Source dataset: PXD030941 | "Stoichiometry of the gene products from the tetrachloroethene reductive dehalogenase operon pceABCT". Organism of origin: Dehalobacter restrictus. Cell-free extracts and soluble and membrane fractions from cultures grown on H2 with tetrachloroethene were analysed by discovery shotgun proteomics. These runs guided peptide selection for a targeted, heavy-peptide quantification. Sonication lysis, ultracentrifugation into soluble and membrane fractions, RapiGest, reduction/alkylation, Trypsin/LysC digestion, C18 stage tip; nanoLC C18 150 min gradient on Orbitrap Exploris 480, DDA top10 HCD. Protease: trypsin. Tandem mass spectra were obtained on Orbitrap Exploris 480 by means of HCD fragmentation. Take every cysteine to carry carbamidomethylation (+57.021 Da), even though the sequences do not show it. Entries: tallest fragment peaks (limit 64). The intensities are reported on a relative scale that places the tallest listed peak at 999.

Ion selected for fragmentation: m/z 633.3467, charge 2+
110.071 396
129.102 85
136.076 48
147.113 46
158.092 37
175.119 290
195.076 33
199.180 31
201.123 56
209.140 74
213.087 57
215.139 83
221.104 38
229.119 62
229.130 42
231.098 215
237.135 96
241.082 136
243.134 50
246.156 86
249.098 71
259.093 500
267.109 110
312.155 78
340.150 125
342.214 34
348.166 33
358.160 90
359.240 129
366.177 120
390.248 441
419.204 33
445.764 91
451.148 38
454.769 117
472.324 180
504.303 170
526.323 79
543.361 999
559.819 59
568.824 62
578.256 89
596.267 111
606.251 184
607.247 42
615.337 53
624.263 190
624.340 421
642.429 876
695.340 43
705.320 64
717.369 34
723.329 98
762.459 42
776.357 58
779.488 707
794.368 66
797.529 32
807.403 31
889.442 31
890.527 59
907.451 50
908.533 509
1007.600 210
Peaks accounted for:
110.07	immonium H
158.09	y1-NH3
175.12	y1
201.12	internal-EV-CO
209.14	internal-HV-CO
229.12	internal-EV
229.13	y2-NH3
231.10	a2
237.14	internal-HV
241.08	b2-H2O
246.16	y2
249.10	internal-EH-H2O
259.09	b2
267.11	internal-EH
340.15	b3-H2O
342.21	y3-NH3
348.17	internal-VEH-H2O
358.16	b3
359.24	y3
366.18	internal-VEH
390.25	y7 2+
445.76	y8-H2O 2+
454.77	y8 2+
472.32	y4
504.30	y9 2+
543.36	y5
559.82	y10-H2O 2+
568.82	y10 2+
596.27	a5
606.25	b5-H2O
624.26	b5
624.34	precursor-H2O 2+
642.43	y6
695.34	a6
705.32	b6-H2O
723.33	b6
762.46	y7-NH3
776.36	b7-H2O
779.49	y7
794.37	b7
889.44	b8-H2O
890.53	y8-H2O
907.45	b8
908.53	y8
1007.60	y9
Leading candidate: EEVEHVALLAR (prob. 99%)
Elemental formula: C55H92N16O18; Theoretical neutral mass: 1264.6776 Da; Error: +1.0 ppm; Explained intensity: 90%; Cleavages seen: 10 of 10; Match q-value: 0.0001; Organism: Dehalobacter restrictus; Measured neutral mass: 1264.679 Da; Residues whose order the peaks leave open: none